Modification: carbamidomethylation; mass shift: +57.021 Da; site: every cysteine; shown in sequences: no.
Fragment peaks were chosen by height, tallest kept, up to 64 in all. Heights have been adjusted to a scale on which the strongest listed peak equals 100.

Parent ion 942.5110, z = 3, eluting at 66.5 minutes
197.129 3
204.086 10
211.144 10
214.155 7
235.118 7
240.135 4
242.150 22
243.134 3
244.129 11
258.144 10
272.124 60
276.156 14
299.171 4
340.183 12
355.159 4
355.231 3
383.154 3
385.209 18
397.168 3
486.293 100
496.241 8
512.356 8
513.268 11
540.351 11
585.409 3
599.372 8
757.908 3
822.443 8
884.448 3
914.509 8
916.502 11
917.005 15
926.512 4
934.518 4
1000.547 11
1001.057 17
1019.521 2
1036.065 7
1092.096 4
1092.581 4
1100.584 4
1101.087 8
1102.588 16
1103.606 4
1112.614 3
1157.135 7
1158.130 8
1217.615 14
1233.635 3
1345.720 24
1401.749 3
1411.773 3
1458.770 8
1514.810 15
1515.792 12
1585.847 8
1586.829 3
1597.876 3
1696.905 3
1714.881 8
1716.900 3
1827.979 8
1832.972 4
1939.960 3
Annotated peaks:
  276.156 y(2) +EK
  486.293 y(4) +PI
  599.372 y(5) +I
  1411.773 y(12)
  1597.876 y(14) +SV
  916.502 y(16)++ +PH
  1000.547 y(18)++ +PA
  1036.065 y(19)++ +A
  1100.584 y(20)++ +E
  1157.135 y(21)++ +I
  272.124 b(3) +DGV
  385.209 b(4) +L
  513.268 b(5) +Q
  258.144 y(2)-H2O
  1092.096 y(20)-NH3++
  496.241 b(5)-NH3
  244.129 a(3)
  211.144 internal-IP
  214.155 internal-LQ-CO
  235.118 internal-PH
  240.135 internal-APA
  242.150 internal-LQ
  243.134 internal-IE
  340.183 internal-PIE
  355.231 internal-LQI
  917.005 y(16)++ isotope
  1001.057 y(18)++ isotope
  1101.087 y(20)++ isotope
Proposed sequence: DGVLQIEAPAPHSVSAHKEFLIPIEK (very likely, 90%)
Modified residues: none | Monoisotopic mass: 2824.5123 Da | Intensity explained: 64% | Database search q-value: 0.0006 | Neutral mass: 2824.511 Da

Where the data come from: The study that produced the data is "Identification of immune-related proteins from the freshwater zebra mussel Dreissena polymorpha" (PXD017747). Organism: Dreissena polymorpha. Digestion was done with trypsin. Spectra were acquired on Q Exactive HF.